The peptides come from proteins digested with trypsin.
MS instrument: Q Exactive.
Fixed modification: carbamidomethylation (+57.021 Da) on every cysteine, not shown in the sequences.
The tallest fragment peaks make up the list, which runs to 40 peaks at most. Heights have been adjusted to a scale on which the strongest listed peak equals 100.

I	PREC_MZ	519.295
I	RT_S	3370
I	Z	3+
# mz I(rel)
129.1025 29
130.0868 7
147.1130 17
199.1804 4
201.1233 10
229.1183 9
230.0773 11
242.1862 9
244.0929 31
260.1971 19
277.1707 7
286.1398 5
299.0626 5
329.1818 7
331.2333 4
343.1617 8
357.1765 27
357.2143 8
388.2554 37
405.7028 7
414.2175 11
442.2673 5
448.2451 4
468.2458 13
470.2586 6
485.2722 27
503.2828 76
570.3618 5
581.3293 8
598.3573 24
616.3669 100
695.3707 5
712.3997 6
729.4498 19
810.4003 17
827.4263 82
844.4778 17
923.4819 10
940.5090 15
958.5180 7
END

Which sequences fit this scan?
KLDQLNDLLDGALK
Posterior probability: 99%

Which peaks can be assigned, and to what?
  616.37 y6
  827.43 b7
  503.28 y5
  388.26 y4
  244.09 int DQ
  129.10 y1-18
  485.27 b4
  357.18 int LDQ
  598.36 b5
  260.20 y2
  729.45 y7
  844.48 y8
  147.11 y1
  810.40 b7-17
  940.51 b8
  468.25 b4-17
  230.08 int ND
  414.22 b7(2+)
  923.48 b8-17
  201.12 int LD-28
  229.12 int LD
  242.19 b2
  357.21 b3
  581.33 b5-17
  343.16 int LND
  958.52 y9
  405.70 b7-17(2+)
  130.09 y1-17
  470.26 int LDQL
  712.40 b6
  286.14 int LDG
  695.37 b6-17
  570.36 a5
  331.23 y3

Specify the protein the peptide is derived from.
Oxidative stress defense protein (GPY51_07590, A0A6L9JLV2), residues 124 to 137.